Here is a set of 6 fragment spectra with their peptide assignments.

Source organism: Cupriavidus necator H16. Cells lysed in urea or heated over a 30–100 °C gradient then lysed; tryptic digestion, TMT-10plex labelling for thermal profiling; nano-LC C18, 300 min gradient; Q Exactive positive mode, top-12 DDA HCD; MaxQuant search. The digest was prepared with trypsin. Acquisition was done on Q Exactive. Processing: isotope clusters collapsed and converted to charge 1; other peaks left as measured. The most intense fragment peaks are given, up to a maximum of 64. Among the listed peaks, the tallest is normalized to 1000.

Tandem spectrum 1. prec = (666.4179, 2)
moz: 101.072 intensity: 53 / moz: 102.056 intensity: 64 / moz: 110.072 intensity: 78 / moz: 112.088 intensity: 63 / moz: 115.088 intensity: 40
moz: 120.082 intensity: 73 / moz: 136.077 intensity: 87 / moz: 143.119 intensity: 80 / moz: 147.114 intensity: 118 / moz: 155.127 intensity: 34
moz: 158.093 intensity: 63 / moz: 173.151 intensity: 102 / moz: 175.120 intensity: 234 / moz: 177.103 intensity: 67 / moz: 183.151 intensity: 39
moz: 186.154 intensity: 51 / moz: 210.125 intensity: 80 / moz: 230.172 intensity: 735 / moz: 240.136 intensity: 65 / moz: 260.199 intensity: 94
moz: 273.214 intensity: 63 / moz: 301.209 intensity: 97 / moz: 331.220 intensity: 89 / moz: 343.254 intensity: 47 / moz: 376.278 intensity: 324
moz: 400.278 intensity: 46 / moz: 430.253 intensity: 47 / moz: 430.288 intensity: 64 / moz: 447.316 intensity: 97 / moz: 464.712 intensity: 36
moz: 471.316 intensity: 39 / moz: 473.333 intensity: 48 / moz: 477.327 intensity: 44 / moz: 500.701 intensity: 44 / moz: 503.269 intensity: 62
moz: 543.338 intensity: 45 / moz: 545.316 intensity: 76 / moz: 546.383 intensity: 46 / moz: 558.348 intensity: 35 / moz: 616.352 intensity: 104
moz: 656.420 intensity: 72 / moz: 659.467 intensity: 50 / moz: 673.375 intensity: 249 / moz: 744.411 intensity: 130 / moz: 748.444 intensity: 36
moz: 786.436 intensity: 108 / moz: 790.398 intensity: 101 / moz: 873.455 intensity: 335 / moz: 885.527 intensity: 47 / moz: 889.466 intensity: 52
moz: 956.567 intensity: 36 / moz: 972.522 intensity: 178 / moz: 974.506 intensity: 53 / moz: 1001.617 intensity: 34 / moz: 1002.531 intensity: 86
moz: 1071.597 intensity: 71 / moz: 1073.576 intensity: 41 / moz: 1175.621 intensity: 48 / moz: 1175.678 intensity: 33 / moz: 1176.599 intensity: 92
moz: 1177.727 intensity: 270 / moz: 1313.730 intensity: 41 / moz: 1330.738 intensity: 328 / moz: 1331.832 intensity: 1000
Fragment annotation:
376.278 y1 +K(tmt)
447.316 y2 +A
546.383 y3 +V
659.467 y4 +I
1001.617 y7 +VQD
331.220 b1 +(tmt)-T
430.288 b2 +V
558.348 b3 +Q
673.375 b4 +D
885.527 b6 +IV
956.567 b7 +A
1331.832 p
101.072 imm. Q
230.172 intact tag
Sequences that fit:
1) (tmt)-TVQDIVAK(tmt), probability 90%
Chemical formula: C54[13C]8H108N12[15N]2O17
Theoretical neutral mass: 1330.8226 Da
Intensity explained: 40%
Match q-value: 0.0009

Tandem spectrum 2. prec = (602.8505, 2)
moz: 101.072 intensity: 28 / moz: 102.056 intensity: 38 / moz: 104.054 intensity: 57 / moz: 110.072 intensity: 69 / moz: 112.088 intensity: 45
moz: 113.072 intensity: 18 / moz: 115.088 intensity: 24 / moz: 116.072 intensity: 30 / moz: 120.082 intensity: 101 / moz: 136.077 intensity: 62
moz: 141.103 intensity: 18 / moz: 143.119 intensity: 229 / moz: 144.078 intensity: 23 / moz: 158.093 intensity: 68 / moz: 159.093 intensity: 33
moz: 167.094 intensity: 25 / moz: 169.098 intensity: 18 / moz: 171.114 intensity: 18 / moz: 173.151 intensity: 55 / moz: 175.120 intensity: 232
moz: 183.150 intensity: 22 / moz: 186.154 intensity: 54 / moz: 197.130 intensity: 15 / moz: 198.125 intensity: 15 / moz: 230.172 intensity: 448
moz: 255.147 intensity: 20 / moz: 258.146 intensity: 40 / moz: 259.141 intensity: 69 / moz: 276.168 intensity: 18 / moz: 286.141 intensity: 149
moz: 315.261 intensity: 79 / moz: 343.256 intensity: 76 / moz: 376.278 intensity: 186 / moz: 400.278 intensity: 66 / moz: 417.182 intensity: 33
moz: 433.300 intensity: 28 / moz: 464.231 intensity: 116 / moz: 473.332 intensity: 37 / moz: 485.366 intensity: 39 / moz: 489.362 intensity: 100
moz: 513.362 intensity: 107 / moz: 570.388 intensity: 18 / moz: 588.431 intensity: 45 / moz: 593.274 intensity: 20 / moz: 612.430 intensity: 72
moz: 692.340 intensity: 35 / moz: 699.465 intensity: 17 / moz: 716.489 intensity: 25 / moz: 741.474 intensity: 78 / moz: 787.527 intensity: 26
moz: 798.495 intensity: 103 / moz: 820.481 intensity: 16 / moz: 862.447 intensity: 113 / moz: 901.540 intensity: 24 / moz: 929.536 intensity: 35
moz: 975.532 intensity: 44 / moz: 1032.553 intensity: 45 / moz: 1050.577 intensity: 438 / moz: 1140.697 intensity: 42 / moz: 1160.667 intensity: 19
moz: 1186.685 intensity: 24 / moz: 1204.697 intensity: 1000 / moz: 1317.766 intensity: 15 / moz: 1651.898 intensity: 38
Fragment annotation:
175.120 y1 +R
276.168 y2 +T
464.231 y4 +GM
593.274 y5 +E
692.340 y6 +V
862.447 y8 +GI
343.256 b1 +(tmt)-L
400.278 b2 +G
513.362 b3 +I
612.430 b4 +V
741.474 b5 +E
798.495 b6 +G
929.536 b7 +M
158.093 y1-NH3
259.141 y2-NH3
315.261 a1
485.366 a3
901.540 a7
1204.697 p
286.141 internal VEG
417.182 internal VEGM
102.056 imm. E
104.054 imm. M
112.088 imm. R-NH3
230.172 intact tag
Sequences that fit:
1) (tmt)-LGIVEGMTR, probability 99%
Chemical formula: C49[13C]4H94N13[15N]O15S
Theoretical neutral mass: 1203.6848 Da
Intensity explained: 60%
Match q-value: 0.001
Protein match: 3-hydroxyacyl-CoA dehydrogenase (H16_A1526, Q0KBG3)
Protein positions: 30-38

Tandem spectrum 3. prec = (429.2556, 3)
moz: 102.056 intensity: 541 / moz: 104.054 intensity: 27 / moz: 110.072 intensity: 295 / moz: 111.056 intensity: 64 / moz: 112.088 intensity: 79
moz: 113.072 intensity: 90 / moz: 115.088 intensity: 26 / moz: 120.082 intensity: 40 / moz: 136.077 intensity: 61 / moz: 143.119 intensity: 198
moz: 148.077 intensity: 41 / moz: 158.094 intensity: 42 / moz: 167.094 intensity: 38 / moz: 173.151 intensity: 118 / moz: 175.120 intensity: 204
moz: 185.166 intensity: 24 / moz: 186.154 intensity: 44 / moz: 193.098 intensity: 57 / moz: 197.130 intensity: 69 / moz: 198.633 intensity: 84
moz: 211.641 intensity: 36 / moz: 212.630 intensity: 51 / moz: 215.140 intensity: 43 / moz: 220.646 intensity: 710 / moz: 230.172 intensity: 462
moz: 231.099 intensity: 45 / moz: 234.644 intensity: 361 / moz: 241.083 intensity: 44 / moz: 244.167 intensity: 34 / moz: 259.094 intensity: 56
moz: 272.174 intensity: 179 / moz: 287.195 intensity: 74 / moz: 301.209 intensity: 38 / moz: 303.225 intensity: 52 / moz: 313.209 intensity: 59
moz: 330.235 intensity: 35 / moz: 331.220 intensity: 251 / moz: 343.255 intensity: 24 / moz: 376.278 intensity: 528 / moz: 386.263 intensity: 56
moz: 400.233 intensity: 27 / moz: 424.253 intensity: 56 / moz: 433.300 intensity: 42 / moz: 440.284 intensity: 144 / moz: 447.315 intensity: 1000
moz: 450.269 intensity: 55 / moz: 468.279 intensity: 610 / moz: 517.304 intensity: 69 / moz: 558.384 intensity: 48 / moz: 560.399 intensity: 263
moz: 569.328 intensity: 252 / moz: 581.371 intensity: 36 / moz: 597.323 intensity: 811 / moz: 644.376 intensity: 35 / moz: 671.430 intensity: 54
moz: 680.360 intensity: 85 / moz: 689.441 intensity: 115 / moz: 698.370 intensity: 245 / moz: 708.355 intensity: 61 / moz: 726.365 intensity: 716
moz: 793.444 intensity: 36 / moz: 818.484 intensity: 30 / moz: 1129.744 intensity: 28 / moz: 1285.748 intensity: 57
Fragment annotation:
376.278 y1 +K(tmt)
447.315 y2 +A
560.399 y3 +I
689.441 y4 +E
818.484 y5 +E
331.220 b1 +(tmt)-T
468.279 b2 +H
234.644 b2(2+)
597.323 b3 +E
726.365 b4 +E
671.430 y4-H2O
450.269 b2-H2O
708.355 b4-H2O
303.225 a1
440.284 a2
569.328 a3
698.370 a4
231.099 internal EE-CO
241.083 internal EE-H2O
259.094 internal EE
102.056 imm. E
110.072 imm. H
230.172 intact tag
Sequences that fit:
1) (tmt)-THEEIAK(tmt), probability 99%
Chemical formula: C51[13C]8H98N12[15N]2O17
Theoretical neutral mass: 1284.7443 Da
Intensity explained: 69%
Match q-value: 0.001
Protein match: Amidophosphoribosyltransferase (purF, Q0K8I2)
Protein positions: 422-428

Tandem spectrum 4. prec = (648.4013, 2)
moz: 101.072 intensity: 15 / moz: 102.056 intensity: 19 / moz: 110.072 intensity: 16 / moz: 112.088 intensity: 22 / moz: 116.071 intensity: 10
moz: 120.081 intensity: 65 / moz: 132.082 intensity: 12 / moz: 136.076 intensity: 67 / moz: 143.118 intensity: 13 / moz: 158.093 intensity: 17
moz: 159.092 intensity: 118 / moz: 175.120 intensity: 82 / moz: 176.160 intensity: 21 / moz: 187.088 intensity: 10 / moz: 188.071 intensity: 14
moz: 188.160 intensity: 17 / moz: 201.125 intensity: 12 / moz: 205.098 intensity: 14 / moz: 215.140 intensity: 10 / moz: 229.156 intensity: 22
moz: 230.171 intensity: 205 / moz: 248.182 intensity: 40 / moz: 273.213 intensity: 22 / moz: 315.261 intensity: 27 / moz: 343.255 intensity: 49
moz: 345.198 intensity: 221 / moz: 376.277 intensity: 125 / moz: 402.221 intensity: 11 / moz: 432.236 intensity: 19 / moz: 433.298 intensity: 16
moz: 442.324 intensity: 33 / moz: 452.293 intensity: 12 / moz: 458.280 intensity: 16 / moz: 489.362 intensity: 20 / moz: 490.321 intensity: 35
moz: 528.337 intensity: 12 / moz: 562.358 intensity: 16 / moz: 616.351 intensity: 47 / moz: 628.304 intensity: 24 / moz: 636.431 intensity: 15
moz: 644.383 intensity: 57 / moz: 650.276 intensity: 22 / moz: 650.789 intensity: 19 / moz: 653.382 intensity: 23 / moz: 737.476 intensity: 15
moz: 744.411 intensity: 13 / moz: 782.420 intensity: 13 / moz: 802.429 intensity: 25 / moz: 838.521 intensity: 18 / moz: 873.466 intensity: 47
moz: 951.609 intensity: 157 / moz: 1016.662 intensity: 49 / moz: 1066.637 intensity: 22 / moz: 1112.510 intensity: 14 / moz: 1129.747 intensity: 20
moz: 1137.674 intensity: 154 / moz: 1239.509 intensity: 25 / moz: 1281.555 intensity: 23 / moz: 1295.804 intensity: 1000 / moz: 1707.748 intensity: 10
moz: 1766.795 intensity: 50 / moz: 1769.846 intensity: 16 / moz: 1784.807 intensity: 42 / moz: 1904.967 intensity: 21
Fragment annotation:
376.277 y1 +K(tmt)
489.362 y2 +L
636.431 y3 +F
737.476 y4 +T
838.521 y5 +T
951.609 y6 +L
345.198 b1 +(tmt)-D
458.280 b2 +L
1295.804 p
120.081 imm. F
230.171 intact tag
Sequences that fit:
1) (tmt)-DLTTFLK(tmt), probability 99%
Chemical formula: C55[13C]8H104N10[15N]2O16
Theoretical neutral mass: 1294.7902 Da
Intensity explained: 55%
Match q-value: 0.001
Protein match: DUF2059 domain-containing protein (H16_A0790, Q0KDI4)
Protein positions: 134-140

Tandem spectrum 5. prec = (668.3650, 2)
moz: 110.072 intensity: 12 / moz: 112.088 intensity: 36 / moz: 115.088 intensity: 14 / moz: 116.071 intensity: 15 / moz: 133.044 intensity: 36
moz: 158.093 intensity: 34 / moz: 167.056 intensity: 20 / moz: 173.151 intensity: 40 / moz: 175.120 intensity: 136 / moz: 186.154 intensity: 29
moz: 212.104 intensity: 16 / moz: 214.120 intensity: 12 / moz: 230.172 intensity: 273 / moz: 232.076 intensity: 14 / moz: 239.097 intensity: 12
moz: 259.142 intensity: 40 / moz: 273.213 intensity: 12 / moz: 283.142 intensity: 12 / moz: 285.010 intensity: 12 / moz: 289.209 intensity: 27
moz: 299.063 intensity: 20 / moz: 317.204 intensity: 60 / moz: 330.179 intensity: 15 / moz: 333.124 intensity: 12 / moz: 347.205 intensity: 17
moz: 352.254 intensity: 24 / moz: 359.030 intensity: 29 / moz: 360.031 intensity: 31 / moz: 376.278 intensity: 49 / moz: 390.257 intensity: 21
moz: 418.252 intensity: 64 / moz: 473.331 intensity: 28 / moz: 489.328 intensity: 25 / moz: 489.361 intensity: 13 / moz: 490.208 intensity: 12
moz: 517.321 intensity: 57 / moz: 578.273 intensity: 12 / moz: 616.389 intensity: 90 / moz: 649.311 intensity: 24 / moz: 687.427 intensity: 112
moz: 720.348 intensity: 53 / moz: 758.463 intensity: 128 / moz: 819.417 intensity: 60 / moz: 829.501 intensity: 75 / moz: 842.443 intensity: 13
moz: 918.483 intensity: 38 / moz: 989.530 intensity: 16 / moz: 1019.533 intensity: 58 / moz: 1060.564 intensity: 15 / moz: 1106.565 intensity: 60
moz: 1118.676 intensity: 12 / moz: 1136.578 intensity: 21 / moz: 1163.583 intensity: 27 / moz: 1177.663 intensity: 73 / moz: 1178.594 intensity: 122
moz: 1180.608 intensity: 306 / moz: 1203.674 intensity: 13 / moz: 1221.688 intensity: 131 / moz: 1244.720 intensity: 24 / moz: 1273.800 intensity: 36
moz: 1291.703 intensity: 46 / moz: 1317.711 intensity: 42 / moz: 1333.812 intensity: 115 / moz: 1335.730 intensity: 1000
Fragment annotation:
175.120 y1 +R
347.205 y3 +AT
578.273 y5 +AC(cam)
649.311 y6 +A
720.348 y7 +A
819.417 y8 +V
918.483 y9 +V
1019.533 y10 +T
317.204 b1 +(tmt)-S
418.252 b2 +T
517.321 b3 +V
616.389 b4 +V
687.427 b5 +A
758.463 b6 +A
829.501 b7 +A
989.530 b8 +C(cam)
1060.564 b9 +A
158.093 y1-NH3
259.142 y2-NH3
330.179 y3-NH3
490.208 y4-NH3
289.209 a1
390.257 a2
489.328 a3
1335.730 p
214.120 internal AAA
333.124 internal C(cam)AT
112.088 imm. R-NH3
133.044 imm. C(cam)
230.172 intact tag
Sequences that fit:
1) (tmt)-STVVAAAC(cam)ATR, probability 99%
Chemical formula: C52[13C]4H99N16[15N]O18S
Theoretical neutral mass: 1334.7179 Da
Intensity explained: 64%
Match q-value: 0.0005
Protein match: Amidase related to nicotinamidase,Isochorismatase family (H16_A2496, Q0K8T7)
Protein positions: 151-161

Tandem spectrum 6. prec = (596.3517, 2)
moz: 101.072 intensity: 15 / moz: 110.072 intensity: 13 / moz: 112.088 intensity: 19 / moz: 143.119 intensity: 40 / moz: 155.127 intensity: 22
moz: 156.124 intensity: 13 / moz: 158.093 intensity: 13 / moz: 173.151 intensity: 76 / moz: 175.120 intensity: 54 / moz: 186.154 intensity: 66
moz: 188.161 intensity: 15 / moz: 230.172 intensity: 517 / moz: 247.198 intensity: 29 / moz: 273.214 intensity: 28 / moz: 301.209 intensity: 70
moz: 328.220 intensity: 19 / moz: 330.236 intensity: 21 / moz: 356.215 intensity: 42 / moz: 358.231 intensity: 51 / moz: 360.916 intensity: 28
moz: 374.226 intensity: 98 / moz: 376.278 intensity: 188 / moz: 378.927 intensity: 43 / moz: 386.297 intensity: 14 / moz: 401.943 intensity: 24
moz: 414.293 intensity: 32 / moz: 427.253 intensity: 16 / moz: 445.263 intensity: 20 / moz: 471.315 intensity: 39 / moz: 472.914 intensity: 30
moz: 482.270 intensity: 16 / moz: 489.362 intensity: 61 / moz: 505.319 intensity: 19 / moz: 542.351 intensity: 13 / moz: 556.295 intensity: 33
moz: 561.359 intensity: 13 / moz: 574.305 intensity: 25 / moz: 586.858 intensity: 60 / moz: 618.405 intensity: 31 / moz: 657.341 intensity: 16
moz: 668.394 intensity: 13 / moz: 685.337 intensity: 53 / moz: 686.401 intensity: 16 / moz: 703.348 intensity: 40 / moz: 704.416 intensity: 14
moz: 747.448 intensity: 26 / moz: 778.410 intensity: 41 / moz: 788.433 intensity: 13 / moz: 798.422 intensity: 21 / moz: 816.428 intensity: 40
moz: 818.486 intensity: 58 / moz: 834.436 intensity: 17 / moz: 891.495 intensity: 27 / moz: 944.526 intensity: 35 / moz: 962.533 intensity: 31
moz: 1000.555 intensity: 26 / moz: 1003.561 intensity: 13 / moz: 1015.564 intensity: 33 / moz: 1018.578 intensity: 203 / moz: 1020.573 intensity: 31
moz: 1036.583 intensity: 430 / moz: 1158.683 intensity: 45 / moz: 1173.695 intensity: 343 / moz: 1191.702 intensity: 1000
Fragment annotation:
376.278 y1 +K(tmt)
561.359 y3 +GQ
778.410 y5 +GC(cam)
891.495 y6 +I
301.209 b1 +(tmt)-A
414.293 b2 +I
471.315 b3 +G
816.428 b6 +C(cam)GQ
798.422 b6-H2O
273.214 a1
386.297 a2
788.433 a6
1191.702 p
101.072 imm. Q
230.172 intact tag
Sequences that fit:
1) (tmt)-AIGC(cam)GQK(tmt), probability 90%
Chemical formula: C45[13C]8H92N12[15N]2O14S
Theoretical neutral mass: 1190.6847 Da
Intensity explained: 46%
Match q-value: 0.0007
Protein match: Trehalose-6-phosphate synthase (otsA, Q0KEJ1)
Protein positions: 148-154